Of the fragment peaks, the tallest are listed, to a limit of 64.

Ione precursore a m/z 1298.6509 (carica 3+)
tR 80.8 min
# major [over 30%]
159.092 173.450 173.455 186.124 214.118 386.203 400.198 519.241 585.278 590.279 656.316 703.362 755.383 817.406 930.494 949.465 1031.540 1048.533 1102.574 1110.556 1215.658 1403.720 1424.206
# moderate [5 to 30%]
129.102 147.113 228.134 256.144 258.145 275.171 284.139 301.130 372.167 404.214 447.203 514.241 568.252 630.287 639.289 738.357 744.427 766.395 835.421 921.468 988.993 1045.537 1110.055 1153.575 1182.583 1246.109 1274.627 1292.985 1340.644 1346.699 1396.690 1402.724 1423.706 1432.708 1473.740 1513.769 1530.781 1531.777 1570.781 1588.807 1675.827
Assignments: 147.113 [y1+ +K], 275.171 [y2+ +Q], 404.214 [y3+ +E], 519.241 [y4+ +D], 590.279 [y5+ +A], 703.362 [y6+ +I], 817.406 [y7+ +N], 930.494 [y8+ +I], 1031.540 [y9+ +T], 1102.574 [y10+ +A], 1215.658 [y11+ +I], 1346.699 [y12+ +M], 1403.720 [y13+ +G], 1531.777 [y14+ +Q], 766.395 [y14++], 1588.807 [y15+ +G], 1675.827 [y16+ +S], 1182.583 [y21++], 1423.706 [y25++], 214.118 [b2+ +NV], 400.198 [b3+ +W], 514.241 [b4+ +N], 585.278 [b5+ +A], 656.316 [b6+ +A], 755.383 [b7+ +V], 949.465 [b9+ +GH], 1048.533 [b10+ +V], 1274.627 [b12+ +PE], 1402.724 [b13+ +K], 1530.781 [b14+ +Q], 988.993 [b17++ +PWY], 1045.537 [b18++ +L], 1110.055 [b19++ +E], 1153.575 [b20++ +S], 1246.109 [b22++ +GQ], 1396.690 [b25++ +GMI], 129.102 [y1-H2O+], 258.145 [y2-NH3+], 386.203 [y3-H2O+], 1570.781 [y15-H2O+], 568.252 [b5-NH3+], 639.289 [b6-NH3+], 738.357 [b7-NH3+], 186.124 [a2+], 921.468 [a9+], 228.134 [int(IN)], 256.144 [int(PW-CO)], 284.139 [int(PW)], 301.130 [int(WN)], 372.167 [int(WNA)], 447.203 [int(PWY)], 159.092 [imm W], 1110.556 [b19++ iso1], 1424.206 [y25++ iso1]
What it could be:
1) NVWNAAVGHVPEKQPWYLESGQGMIATINIADEQK (confident)
Modifications: none
Formula: C174H265N47O53S
Monoisotopic mass: 3892.9207 Da
Share of listed intensity explained: 89%
Backbone bonds with an ion: 29 of 34
Protein match: ABC-type tungstate transport system, periplasmic binding protein (SMUL_2865, A0AA86AQK6)
Position in protein: 153-187
Taxon: Sulfurospirillum multivorans
Observed mass: 3892.931 Da

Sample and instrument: Species in the dataset: Sulfurospirillum multivorans and Sulfurospirillum cavolei NBRC 109482. Conditions of this sample: material: cells; extract: crude extract, short SDS gel cleanup. The proteins were cleaved with trypsin. Acquired on Orbitrap Fusion with HCD.